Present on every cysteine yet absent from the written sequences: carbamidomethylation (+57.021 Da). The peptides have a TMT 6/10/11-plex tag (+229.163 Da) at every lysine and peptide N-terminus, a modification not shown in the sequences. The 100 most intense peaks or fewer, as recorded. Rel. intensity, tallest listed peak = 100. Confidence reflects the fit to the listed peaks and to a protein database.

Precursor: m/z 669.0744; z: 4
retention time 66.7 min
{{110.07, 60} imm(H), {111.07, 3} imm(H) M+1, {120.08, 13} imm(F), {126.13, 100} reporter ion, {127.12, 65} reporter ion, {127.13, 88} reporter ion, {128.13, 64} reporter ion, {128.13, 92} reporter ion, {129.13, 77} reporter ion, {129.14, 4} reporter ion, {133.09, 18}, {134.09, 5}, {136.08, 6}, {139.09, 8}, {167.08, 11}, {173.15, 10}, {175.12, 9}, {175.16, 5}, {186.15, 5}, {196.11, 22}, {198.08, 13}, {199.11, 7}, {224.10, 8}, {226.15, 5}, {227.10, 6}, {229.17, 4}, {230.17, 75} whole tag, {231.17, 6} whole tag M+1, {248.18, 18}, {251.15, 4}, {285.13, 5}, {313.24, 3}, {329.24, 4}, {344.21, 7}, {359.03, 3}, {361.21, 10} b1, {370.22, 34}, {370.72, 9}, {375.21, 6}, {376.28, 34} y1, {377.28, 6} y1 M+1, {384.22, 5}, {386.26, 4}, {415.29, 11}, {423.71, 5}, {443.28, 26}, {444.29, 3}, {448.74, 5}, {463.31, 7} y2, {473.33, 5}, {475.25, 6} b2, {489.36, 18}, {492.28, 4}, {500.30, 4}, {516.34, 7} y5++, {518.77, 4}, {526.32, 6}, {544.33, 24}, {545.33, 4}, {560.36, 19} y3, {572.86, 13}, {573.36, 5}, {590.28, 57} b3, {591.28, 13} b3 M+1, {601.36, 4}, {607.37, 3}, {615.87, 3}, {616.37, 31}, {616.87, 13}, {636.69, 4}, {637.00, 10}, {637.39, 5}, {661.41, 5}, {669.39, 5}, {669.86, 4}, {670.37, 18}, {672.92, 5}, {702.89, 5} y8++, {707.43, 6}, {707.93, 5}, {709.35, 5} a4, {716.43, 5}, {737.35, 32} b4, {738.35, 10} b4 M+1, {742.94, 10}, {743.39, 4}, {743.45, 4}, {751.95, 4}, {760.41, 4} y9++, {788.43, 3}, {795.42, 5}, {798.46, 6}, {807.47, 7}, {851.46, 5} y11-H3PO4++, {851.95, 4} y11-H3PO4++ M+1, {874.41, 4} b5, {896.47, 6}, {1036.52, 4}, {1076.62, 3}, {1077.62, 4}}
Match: MNDFHIS[+79.9663]DDEEKNPSK - high
Calculated monoisotopic mass: 2672.2762 Da
Mass error: -2.9 ppm
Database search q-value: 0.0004
Order not fixed by the main ion series: I6-S7, D9-E11, K12-N13

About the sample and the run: organism=Homo sapiens. Experimental condition: strain: HuCCT1; material: biliary tract cancer cells; extract: IMAC phosphopeptide enrichment. Protease for the digest: trypsin. Instrument for these spectra: Q Exactive.